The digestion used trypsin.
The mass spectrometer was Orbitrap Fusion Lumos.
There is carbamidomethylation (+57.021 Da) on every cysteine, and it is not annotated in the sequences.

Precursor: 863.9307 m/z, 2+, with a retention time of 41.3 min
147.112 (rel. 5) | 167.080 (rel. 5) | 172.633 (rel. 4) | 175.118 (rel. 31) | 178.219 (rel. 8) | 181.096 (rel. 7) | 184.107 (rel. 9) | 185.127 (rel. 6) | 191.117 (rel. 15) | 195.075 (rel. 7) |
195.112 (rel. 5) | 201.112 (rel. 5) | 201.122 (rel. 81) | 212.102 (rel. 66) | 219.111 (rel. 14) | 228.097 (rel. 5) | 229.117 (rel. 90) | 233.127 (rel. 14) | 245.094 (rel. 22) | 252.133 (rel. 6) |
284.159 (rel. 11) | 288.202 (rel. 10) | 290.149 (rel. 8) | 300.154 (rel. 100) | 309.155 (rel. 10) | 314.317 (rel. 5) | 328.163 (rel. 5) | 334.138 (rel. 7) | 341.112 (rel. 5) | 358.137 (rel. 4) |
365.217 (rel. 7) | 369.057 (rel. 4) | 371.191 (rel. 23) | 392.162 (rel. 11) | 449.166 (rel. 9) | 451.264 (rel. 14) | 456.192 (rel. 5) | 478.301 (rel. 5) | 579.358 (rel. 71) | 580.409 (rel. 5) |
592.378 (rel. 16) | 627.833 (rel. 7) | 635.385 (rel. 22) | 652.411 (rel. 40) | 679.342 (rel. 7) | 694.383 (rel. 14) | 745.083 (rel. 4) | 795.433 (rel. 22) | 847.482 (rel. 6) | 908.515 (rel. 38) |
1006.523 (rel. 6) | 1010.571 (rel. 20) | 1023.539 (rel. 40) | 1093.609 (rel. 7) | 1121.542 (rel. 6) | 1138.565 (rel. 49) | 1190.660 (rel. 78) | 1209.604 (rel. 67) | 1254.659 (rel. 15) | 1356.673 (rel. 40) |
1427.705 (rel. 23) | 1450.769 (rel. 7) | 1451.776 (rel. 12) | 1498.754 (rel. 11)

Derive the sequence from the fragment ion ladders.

For precursor m/z 863.9307 and charge 2+: neutral mass 1725.847 Da.

The y series is read from the C-terminus and starts from water plus a proton (19.018):
y1 175.118: +156.100 = R
y2 288.202: +113.084 = L/I
y3 451.264: +163.062 = Y
y4 579.358: +128.094 = K
y5 694.383: +115.025 = D
y6 795.433: +101.050 = T
y7 908.515: +113.082 = L/I
y8 1023.539: +115.024 = D
y9 1138.565: +115.026 = D
y10 1209.604: +71.039 = A
y11 1356.673: +147.069 = F
y12 1427.705: +71.032 = A
y13 1498.754: +71.049 = A
What remains between the final y ion and the whole peptide (MH+)? 228.10 = a gap that could be D + L/I, or E + V, or M + P, or N + N

b ladder, starting at 1.007 for a proton, read from the N-terminus:
b2 229.117: +228.110 = a gap that could be D + L/I, or E + V, or M + P
b3 300.154: +71.037 = A
b4 371.191: +71.037 = A

Putting the steps together: <228.110>AAFADDLTDKYLR. This is not a full sequence. I and L are not distinguished.

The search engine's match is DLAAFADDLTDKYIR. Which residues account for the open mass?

DL accounts for the 228.110 gap (calc. 228.111).
The whole peptide comes to 1725.857 Da, against 1725.847 measured.

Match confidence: confident
Peak annotations:
  175.118 y1+
  185.127 internal LA
  191.117 internal AF-CO
  201.122 a2+
  219.111 internal AF
  229.117 b2+
  288.202 y2+
  290.149 internal AAF
  300.154 b3+
  334.138 internal FAD
  371.191 b4+
  449.166 internal FADD
  451.264 y3+
  579.358 y4+
  694.383 y5+
  795.433 y6+
  908.515 y7+
  1006.523 y8-NH3+
  1023.539 y8+
  1121.542 y9-NH3+
  1138.565 y9+
  1209.604 y10+
  1356.673 y11+
  1427.705 y12+
  1498.754 y13+